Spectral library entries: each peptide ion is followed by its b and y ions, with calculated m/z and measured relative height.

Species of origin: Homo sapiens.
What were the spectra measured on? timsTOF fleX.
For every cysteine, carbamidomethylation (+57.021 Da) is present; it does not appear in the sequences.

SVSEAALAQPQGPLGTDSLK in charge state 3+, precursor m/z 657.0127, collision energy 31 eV
729.378 47 b8
830.462 29 y8
857.436 100 b9
887.483 61 y9
1112.595 34 y11

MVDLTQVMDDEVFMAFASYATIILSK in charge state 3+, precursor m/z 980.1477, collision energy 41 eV
908.545 29 y8
918.442 29 b8
995.577 100 y9
1066.614 48 y10
1076.521 22 y19++
1126.055 47 y20++
1148.496 8 b10
1284.720 37 y12

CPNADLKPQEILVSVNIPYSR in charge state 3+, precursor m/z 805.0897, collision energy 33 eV
783.403 75 b14++
799.377 100 b7
848.462 75 y7
935.495 55 y8
946.501 87 b17++
995.027 59 b18++
1021.568 28 y18++
1034.563 68 y9

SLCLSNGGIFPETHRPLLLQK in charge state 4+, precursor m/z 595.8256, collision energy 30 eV
732.334 76 b7
739.928 16 y12++
902.440 40 b9
910.513 94 y16++
954.029 100 y17++
1004.636 18 y8
1010.571 34 y18++
1105.684 65 y9

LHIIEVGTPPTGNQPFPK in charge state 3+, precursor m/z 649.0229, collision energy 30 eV
541.785 14 y10++
787.410 19 y7
791.417 29 y15++
863.499 82 b8
888.457 30 y8
960.551 6 b9
985.510 100 y9
1082.563 40 y10

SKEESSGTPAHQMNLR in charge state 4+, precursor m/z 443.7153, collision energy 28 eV
714.338 41 y13++
799.367 33 b15++
806.353 100 b8
869.441 62 y7
966.494 87 y8

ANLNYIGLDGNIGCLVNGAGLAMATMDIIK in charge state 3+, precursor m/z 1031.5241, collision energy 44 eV
859.467 60 b8
889.454 34 y17++
917.965 70 y18++
922.474 43 y8
974.494 24 b9
993.511 100 y9
1060.039 52 y21++
1106.595 47 y10
1117.552 48 y22++
1145.559 31 b11
1163.616 9 y11
1258.643 10 b12
1291.675 10 y13

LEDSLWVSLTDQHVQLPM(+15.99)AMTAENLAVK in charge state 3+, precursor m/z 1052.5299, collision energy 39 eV
843.425 53 b7
845.473 44 y8
930.457 30 b8
932.976 100 b16++
976.513 75 y9
1047.550 90 y10
1057.024 74 y19++

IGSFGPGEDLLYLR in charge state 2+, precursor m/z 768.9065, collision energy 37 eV
462.235 8 b5
745.352 28 b8
792.461 7 y6
860.378 8 b9
921.504 48 y7
973.463 9 b10
978.525 100 y8
1075.578 60 y9
1086.547 20 b11
1132.600 60 y10

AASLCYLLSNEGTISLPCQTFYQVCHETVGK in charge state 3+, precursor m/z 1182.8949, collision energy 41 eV
892.460 42 b8
927.419 73 y15++
979.492 39 b9
983.961 36 y16++
1027.477 100 y17++
1084.019 38 y18++